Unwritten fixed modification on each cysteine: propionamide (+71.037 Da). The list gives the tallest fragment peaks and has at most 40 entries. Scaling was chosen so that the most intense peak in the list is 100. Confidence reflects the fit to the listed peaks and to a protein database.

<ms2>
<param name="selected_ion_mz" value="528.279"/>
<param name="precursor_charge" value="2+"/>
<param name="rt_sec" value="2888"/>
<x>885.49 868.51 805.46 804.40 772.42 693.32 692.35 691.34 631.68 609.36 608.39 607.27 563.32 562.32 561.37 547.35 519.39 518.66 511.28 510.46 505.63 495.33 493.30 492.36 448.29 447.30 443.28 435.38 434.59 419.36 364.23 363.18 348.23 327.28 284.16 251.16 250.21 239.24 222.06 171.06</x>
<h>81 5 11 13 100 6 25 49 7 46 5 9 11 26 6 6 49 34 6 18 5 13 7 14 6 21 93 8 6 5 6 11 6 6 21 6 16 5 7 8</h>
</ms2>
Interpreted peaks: 171.06 is b_2, 239.24 is y_4-H2O++, 284.16 is b_3, 348.23 is y_3, 419.36 is a_4, 443.28 is y_7++, 447.30 is b_4, 448.29 is b_4 isotope, 495.33 is y_4, 519.39 is precursor-H2O++, 561.37 is b_5, 609.36 is y_5, 691.34 is b_6-NH3, 692.35 is b_6-NH3 isotope, 772.42 is y_6, 804.40 is b_7-H2O, 868.51 is y_7-NH3, 885.49 is y_7
Proposed peptides:
1) GILYNFNSK (99%)
Theoretical neutral mass: 1054.5447 Da
Backbone bonds with an ion: 5 of 8
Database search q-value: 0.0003
Organism: Clostridioides difficile
Measured neutral mass: 1054.543 Da

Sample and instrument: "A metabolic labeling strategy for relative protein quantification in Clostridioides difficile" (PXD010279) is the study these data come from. The sample originates from Clostridioides difficile 630. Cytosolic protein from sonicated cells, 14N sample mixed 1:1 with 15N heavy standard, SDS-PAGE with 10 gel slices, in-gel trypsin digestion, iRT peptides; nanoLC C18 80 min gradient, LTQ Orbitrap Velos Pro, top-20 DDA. Enzyme: trypsin. Spectra from LTQ Orbitrap Velos, fragmentation method CID. Fragment masses are of low resolution, good to about 0.5 m/z.